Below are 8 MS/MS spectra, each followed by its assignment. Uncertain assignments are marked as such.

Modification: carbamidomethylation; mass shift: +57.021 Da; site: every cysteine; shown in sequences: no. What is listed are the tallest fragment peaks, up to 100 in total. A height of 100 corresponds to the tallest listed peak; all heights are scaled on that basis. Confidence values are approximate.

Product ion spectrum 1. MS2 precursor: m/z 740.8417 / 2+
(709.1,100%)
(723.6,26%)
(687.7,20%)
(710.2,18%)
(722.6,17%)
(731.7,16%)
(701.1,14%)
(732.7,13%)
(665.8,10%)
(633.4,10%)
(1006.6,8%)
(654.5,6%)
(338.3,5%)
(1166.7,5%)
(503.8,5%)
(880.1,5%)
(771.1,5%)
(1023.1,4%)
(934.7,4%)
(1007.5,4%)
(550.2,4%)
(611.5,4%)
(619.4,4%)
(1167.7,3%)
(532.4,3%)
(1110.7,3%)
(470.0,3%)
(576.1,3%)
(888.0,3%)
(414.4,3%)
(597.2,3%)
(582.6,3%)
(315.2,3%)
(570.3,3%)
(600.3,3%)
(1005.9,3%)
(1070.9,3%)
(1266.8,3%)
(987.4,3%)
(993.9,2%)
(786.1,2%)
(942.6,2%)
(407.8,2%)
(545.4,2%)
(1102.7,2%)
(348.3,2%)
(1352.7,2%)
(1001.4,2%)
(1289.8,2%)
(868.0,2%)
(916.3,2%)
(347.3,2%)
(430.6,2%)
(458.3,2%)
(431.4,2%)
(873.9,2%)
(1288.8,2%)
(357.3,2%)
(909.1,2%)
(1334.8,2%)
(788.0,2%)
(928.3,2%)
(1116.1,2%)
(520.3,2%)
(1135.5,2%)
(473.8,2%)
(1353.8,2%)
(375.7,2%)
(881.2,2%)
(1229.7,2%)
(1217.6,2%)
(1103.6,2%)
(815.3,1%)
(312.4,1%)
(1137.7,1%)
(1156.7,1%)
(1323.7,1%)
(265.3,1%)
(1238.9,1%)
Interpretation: KADCPENATM[Oxidation]SLK
Match probability: 0.99
PTMs: oxidation on M10
Formula: C59H101N17O23S2
Theoretical neutral mass: 1479.6698 Da
Backbone bonds with an ion: 5 of 12
Observed mass: 1479.669 Da
Identified fragments: {"315.2": "b3", "347.3": "y3", "458.3": "b4-NH3", "503.8": "y9++", "731.7": "p-H2O++", "987.4": "b9", "1006.6": "y9", "1007.5": "y9 iso1", "1166.7": "y10", "1167.7": "y10 iso1", "1352.7": "y12", "1353.8": "y12 iso1"}

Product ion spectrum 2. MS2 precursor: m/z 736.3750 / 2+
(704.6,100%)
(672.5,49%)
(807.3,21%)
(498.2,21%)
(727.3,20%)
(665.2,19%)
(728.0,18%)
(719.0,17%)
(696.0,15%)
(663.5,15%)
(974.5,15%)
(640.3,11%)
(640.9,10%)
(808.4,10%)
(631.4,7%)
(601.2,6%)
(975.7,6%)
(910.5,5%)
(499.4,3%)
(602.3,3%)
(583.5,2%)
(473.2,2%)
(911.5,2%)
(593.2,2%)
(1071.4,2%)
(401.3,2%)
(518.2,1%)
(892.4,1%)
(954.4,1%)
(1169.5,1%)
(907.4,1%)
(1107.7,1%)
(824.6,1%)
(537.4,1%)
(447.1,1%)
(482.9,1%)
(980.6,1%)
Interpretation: IIRDHGDM[Oxidation]TNRK
Match probability: 0.90
PTMs: oxidation on M8
Formula: C59H102N22O20S
Theoretical neutral mass: 1470.7361 Da
Backbone bonds with an ion: 5 of 11
Observed mass: 1470.735 Da
Identified fragments: {"498.2": "b4", "499.4": "b4 iso1", "518.2": "y4", "663.5": "b11++", "665.2": "y5", "727.3": "p-H2O++", "807.3": "b7", "808.4": "b7 iso1", "954.4": "b8", "974.5": "y8", "975.7": "y8 iso1", "1169.5": "b10"}

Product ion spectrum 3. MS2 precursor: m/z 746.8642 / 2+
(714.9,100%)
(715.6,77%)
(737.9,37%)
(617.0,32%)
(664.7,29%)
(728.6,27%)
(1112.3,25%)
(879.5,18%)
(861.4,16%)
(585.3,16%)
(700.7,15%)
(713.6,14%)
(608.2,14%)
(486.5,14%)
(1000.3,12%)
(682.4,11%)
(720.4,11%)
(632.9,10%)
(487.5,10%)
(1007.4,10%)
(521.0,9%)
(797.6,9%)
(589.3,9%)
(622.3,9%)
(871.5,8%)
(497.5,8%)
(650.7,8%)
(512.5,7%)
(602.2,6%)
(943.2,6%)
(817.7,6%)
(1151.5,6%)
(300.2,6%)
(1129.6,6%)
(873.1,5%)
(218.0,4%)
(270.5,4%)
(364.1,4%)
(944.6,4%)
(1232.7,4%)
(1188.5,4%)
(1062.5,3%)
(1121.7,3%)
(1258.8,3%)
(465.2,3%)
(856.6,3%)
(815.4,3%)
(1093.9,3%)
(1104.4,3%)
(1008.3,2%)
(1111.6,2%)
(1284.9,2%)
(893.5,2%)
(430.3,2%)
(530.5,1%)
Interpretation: SM[Oxidation]EEEKEKPKLE
Match probability: 0.99
PTMs: oxidation on M2
Formula: C62H105N15O25S
Theoretical neutral mass: 1491.7127 Da
Backbone bonds with an ion: 8 of 11
Observed mass: 1491.714 Da
Identified fragments: {"364.1": "b3", "465.2": "a4", "486.5": "y4", "617.0": "b10++", "622.3": "b5", "737.9": "p-H2O++", "861.4": "b7-H2O", "871.5": "y7", "879.5": "b7", "1000.3": "y8", "1007.4": "b8", "1008.3": "b8 iso1", "1104.4": "b9", "1111.6": "y9-H2O", "1129.6": "y9", "1232.7": "b10", "1258.8": "y10"}

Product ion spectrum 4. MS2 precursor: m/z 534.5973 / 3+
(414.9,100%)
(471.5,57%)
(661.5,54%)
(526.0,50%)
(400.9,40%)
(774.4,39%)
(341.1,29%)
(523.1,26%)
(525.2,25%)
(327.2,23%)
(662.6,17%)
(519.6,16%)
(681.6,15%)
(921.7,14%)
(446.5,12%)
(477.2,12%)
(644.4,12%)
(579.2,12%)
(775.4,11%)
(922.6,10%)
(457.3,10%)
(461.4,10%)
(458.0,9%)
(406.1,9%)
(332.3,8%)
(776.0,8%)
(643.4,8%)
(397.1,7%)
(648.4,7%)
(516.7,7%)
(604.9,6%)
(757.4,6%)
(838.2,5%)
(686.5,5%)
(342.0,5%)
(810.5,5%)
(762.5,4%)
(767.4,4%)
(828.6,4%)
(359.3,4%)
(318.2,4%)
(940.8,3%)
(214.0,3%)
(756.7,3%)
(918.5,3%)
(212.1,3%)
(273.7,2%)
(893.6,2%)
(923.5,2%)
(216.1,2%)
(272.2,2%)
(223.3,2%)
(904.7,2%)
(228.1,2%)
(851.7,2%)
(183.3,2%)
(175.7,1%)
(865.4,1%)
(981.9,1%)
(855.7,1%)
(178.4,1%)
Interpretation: GREGGSHFINTSSPR
Match probability: 0.99
PTMs: none
Formula: C66H104N24O23
Theoretical neutral mass: 1600.7706 Da
Backbone bonds with an ion: 6 of 14
Observed mass: 1600.770 Da
Identified fragments: {"332.3": "b7-H2O++", "359.3": "y3", "406.1": "b8-H2O++", "414.9": "b8++", "446.5": "y4", "457.3": "b5", "461.4": "y8++", "471.5": "b9++", "519.6": "b10-H2O++", "579.2": "b11++", "643.4": "y6-H2O", "644.4": "y6-NH3", "661.5": "y6", "662.6": "y6 iso1", "681.6": "b7", "774.4": "y7", "775.4": "y7 iso1", "810.5": "b8-H2O", "828.6": "b8", "921.7": "y8", "922.6": "y8 iso1"}

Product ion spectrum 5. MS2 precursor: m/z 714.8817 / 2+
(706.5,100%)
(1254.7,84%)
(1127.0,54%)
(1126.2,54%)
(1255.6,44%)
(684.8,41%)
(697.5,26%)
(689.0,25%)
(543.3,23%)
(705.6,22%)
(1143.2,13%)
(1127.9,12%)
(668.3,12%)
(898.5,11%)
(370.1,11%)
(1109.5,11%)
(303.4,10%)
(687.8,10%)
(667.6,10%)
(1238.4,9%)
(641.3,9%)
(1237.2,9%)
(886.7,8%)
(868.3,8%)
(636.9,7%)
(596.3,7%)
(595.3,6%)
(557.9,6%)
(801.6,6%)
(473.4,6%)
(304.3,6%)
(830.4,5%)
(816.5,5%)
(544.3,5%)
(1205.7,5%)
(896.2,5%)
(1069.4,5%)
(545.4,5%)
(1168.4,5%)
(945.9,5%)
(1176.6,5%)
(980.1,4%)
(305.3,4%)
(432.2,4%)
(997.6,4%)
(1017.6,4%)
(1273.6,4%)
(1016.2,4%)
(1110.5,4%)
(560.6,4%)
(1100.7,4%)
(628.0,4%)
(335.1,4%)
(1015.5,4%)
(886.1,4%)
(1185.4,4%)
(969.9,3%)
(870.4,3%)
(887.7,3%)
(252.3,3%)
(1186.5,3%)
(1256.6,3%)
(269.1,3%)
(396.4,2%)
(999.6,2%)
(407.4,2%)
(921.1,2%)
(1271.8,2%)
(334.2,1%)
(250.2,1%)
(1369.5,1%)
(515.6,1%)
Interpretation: REQEQLNVEKR
Match probability: 0.99
PTMs: none
Formula: C58H101N21O21
Theoretical neutral mass: 1427.7481 Da
Backbone bonds with an ion: 7 of 10
Observed mass: 1427.749 Da
Identified fragments: {"269.1": "b2-NH3", "303.4": "y2", "396.4": "b3-H2O", "432.2": "y3", "543.3": "b4", "544.3": "b4 iso1", "636.9": "y10++", "705.6": "p-H2O++", "886.7": "y7", "887.7": "y7 iso1", "898.5": "b7", "1015.5": "y8", "1109.5": "b9-NH3", "1110.5": "b9-NH3 iso1", "1254.7": "b10", "1255.6": "b10 iso1"}

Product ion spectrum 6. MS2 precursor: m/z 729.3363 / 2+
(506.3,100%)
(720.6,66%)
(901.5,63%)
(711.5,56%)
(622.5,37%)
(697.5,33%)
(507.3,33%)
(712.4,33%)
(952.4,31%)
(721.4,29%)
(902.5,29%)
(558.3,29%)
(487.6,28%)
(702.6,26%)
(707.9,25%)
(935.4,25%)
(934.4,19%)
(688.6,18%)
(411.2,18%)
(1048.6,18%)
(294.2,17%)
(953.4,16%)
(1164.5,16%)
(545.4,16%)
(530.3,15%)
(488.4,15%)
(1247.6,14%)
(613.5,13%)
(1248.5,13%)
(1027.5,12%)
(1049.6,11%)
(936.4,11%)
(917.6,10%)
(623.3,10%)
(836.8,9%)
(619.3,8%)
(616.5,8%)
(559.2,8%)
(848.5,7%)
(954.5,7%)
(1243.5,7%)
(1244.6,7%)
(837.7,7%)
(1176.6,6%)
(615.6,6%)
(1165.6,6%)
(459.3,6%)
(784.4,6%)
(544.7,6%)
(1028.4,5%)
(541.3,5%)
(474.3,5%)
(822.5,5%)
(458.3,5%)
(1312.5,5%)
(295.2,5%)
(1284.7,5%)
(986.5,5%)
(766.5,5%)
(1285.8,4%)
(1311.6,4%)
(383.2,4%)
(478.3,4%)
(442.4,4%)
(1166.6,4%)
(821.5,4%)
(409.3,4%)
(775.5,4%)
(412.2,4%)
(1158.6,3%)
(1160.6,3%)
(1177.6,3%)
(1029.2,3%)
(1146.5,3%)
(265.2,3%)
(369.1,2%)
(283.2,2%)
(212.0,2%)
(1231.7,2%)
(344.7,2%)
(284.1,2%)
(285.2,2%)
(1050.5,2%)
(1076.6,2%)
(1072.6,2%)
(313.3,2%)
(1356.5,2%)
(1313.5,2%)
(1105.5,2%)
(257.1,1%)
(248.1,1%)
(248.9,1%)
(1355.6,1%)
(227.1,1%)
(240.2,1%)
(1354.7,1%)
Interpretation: LTSENM[Oxidation]M[Oxidation]IPDFK
Match probability: 0.99
PTMs: oxidation on M6 and oxidation on M7
Formula: C62H100N14O22S2
Theoretical neutral mass: 1456.6578 Da
Backbone bonds with an ion: 9 of 11
Observed mass: 1456.658 Da
Identified fragments: {"294.2": "y2", "409.3": "y3", "506.3": "y4", "507.3": "y4 iso1", "545.4": "b5", "613.5": "y10-H2O++", "619.3": "y5", "622.5": "y10++", "720.6": "p-H2O++", "766.5": "y6", "934.4": "b8-H2O", "935.4": "b8-NH3", "936.4": "b8-NH3 iso1", "952.4": "b8", "953.4": "b8 iso1", "1027.5": "y8", "1028.4": "y8 iso1", "1146.5": "b10-H2O", "1164.5": "b10", "1165.6": "b10 iso1", "1243.5": "y10", "1244.6": "y10 iso1", "1311.6": "b11"}

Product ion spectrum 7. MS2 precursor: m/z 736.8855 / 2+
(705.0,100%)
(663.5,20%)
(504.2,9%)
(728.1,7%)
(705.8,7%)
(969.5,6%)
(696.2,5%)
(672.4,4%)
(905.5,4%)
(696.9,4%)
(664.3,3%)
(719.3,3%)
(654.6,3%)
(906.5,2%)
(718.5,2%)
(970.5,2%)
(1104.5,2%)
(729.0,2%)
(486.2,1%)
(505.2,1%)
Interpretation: RIVQPM[Oxidation]IDQSNR
Match probability: 0.60
Observed mass: 1471.756 Da
Identified fragments: {"486.2": "y4-H2O", "504.2": "y4", "505.2": "y4 iso1", "728.1": "p-H2O++", "969.5": "b8", "970.5": "b8 iso1"}

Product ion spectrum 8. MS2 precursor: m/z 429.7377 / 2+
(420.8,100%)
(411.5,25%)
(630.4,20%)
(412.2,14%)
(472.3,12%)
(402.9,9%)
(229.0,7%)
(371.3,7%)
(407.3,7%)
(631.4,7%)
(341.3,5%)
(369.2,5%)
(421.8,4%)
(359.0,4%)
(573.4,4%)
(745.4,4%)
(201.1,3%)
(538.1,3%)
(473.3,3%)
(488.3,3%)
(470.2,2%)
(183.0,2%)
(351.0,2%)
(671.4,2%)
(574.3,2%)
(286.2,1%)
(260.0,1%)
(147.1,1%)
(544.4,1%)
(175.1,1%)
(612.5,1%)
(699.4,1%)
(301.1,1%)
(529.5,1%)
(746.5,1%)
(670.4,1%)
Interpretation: LDGTTPVR
Match probability: 0.99
PTMs: none
Formula: C36H63N11O13
Theoretical neutral mass: 857.4607 Da
Backbone bonds with an ion: 6 of 7
Observed mass: 857.461 Da
Identified fragments: {"175.1": "y1", "201.1": "a2", "229.0": "b2", "286.2": "b3", "369.2": "b4-H2O", "371.3": "y3", "420.8": "p-H2O++", "470.2": "b5-H2O", "472.3": "y4", "473.3": "y4 iso1", "488.3": "b5", "573.4": "y5", "574.3": "y5 iso1", "630.4": "y6", "631.4": "y6 iso1", "745.4": "y7", "746.5": "y7 iso1"}

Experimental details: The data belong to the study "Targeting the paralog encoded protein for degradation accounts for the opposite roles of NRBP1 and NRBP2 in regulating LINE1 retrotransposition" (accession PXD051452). Biological source: Homo sapiens. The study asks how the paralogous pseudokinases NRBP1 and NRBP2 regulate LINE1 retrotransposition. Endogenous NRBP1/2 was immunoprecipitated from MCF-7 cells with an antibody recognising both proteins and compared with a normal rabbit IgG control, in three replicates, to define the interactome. Enzymatic digestion was performed using trypsin. Low-resolution MS/MS; allow 0.5 m/z on fragment masses.